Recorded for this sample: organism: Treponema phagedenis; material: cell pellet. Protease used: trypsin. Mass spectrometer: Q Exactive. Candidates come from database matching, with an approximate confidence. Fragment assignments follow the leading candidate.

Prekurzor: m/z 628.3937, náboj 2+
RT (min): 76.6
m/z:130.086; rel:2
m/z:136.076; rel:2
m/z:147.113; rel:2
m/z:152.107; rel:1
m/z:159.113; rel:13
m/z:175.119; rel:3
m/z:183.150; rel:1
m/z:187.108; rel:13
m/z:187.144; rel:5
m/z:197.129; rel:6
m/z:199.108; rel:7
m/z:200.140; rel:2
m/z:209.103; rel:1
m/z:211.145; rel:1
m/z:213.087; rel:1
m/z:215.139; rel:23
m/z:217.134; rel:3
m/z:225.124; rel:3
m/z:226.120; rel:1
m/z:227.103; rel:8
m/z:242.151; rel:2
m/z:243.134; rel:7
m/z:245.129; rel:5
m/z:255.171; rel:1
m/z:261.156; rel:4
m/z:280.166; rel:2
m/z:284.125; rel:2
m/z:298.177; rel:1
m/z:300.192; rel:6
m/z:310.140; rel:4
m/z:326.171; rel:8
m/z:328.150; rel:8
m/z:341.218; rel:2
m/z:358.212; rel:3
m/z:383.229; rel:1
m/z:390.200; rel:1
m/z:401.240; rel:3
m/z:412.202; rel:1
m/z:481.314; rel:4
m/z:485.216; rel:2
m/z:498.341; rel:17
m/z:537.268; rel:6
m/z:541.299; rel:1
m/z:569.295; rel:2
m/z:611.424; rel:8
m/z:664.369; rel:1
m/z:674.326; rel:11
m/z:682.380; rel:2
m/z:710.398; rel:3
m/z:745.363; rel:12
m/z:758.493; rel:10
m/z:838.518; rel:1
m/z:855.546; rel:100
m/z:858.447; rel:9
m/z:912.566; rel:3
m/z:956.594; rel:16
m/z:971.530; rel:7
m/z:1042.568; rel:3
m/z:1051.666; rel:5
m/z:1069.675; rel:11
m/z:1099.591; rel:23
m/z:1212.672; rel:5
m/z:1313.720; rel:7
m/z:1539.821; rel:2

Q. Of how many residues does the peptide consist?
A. Its length is 11 residues.

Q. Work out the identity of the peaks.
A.
159.113: a2
175.119: y1
183.150: internal-LP-CO
187.108: b2
187.144: internal-LT-CO
197.129: internal-LT-H2O
199.108: internal-TP
211.145: internal-LP
215.139: internal-LT
217.134: internal-PF-CO
245.129: internal-PF
300.192: b3
358.212: internal-PFL
383.229: b4-H2O
401.240: b4
481.314: y4-NH3
498.341: y4
611.424: y5
758.493: y6
838.518: y7-NH3
855.546: y7
956.594: y8
1051.666: y9-H2O
1069.675: y9

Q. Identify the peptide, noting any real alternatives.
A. SVLTPFLPLIR (high)